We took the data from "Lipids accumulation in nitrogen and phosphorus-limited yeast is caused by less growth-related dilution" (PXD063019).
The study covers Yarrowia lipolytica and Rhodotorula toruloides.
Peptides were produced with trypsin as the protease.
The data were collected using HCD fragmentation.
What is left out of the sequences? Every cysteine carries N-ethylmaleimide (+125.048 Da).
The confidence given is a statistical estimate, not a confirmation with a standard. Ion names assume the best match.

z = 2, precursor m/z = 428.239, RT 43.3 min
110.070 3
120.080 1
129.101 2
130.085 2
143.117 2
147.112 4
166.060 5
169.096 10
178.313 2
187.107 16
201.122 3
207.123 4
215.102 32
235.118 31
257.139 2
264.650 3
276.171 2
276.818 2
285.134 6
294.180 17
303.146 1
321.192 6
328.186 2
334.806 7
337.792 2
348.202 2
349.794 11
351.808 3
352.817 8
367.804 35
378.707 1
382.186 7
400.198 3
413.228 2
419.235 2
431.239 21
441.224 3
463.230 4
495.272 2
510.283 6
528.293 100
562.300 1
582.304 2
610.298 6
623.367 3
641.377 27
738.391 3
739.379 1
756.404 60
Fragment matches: y1 147.11 | y2 294.18 | y3 431.24 | y4 528.29 | y4++ 264.65 | y5 641.38 | y5++ 321.19 | y6 756.40 | y6++ 378.71 | b2 215.10 | b3 328.19 | b5 562.30 | y1-H2O 129.10 | y1-NH3 130.09 | y2-H2O 276.17 | y3-H2O 413.23 | y4-H2O 510.28 | y6-H2O 738.39 | y6-NH3 739.38 | a2 187.11 | precursor-H2O++ 419.24 | internal PH-CO 207.12 | internal PH 235.12 | internal HF-CO 257.14 | internal HF 285.13 | internal IPH 348.20 | internal PHF 382.19 | internal DIPH 463.23 | internal IPHF 495.27 | imm(H) 110.07 | imm(F) 120.08
Best hit: VDIPHFK
Assignment confidence: 99%
Elemental formula: C41H62N10O10 | Explained intensity: 78% | Precursor neutral mass: 854.463 Da | Residues whose order the peaks leave open: none